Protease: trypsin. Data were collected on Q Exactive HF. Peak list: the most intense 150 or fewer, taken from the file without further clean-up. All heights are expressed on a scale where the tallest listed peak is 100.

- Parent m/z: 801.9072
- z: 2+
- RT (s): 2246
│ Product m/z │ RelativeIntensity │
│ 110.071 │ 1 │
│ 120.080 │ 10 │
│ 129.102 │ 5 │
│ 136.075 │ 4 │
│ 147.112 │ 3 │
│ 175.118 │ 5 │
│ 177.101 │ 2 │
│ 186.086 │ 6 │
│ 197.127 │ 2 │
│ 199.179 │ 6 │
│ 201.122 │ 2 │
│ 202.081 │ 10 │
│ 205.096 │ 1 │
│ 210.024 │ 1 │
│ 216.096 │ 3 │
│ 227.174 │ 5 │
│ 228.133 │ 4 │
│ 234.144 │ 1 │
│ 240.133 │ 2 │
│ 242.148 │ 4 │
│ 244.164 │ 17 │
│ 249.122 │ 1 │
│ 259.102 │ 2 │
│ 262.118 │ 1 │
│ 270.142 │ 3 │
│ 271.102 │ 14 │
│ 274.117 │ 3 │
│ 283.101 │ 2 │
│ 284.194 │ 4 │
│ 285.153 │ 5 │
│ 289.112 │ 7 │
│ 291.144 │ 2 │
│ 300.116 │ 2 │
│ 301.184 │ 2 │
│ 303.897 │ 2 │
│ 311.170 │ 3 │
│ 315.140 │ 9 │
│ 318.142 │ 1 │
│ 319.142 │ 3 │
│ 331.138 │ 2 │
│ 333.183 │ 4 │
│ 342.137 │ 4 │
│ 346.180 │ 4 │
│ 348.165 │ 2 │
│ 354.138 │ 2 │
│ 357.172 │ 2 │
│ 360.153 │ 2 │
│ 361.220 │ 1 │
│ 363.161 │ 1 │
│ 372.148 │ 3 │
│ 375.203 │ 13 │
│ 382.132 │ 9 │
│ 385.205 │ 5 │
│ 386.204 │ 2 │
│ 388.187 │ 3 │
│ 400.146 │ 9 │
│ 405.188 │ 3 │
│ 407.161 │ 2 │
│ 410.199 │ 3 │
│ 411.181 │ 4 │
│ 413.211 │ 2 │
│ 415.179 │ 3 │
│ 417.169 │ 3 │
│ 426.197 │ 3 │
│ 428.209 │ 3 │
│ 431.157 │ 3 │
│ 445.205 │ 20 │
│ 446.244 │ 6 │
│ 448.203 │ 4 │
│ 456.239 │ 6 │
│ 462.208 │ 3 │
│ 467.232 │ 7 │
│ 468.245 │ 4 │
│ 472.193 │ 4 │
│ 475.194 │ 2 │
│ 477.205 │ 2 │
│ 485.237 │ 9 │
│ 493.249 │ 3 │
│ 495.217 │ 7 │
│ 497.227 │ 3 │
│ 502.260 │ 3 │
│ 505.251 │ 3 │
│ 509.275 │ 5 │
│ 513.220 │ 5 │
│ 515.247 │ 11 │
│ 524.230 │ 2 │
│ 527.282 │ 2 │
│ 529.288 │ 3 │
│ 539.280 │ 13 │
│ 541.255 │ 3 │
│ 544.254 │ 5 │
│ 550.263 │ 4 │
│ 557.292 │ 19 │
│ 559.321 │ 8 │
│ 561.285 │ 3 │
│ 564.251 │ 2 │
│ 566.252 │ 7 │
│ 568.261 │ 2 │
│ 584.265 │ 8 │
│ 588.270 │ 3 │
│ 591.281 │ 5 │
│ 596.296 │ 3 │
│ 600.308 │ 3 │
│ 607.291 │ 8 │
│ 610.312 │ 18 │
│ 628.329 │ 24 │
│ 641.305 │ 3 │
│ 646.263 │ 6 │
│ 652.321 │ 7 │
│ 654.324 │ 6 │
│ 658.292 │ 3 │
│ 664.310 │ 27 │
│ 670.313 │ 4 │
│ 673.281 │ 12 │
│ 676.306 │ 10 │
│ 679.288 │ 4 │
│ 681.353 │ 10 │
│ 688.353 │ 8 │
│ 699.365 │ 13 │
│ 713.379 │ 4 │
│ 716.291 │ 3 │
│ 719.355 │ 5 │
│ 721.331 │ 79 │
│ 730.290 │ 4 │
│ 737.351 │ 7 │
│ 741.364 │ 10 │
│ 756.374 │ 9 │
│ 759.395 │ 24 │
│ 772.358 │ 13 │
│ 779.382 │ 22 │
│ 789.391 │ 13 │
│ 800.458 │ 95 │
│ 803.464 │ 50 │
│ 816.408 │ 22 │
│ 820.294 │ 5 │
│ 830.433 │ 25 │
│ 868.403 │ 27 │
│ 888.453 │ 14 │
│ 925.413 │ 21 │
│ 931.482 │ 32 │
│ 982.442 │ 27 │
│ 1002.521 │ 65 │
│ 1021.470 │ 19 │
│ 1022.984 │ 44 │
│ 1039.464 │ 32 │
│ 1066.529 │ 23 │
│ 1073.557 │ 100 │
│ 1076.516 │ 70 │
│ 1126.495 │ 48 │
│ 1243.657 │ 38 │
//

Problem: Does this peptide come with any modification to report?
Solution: No reportable modification.

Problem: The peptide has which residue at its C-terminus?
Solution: Lysine [K].

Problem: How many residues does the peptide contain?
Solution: Its length is 17 residues.

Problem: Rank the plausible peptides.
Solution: SNSAGLAATAAELAMPK 99%

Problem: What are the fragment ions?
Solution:
y11 1073.557
y10 1002.521
y13 1243.657
y9 931.482
y8 830.433
y7 759.395
internal ELAM 445.205
y2 244.164
b3-H2O 271.102
y3 375.203
b2 202.081
b5-NH3 400.146
b7-NH3 584.265
y5 559.321
b3 289.112
b8-H2O 654.324
y4 446.244
internal AAEL 385.205
b6-NH3 513.220
y1-H2O 129.102
internal AGL 242.148
b4-H2O 342.137
y1 147.112
y10-NH3++ 493.249
internal SAG 216.096
b5 417.169
b4 360.153
internal AAEL isotope 386.204
Likely interfering peptide: GGGFGGGSSFGGGSGFSGGGFGGGGFGGGR [z=3] - y1 175.118, y4 346.180, y7 607.291, y8 664.310, y9 721.331, y10 868.403, y12 982.442, y13 1039.464, y14 1126.495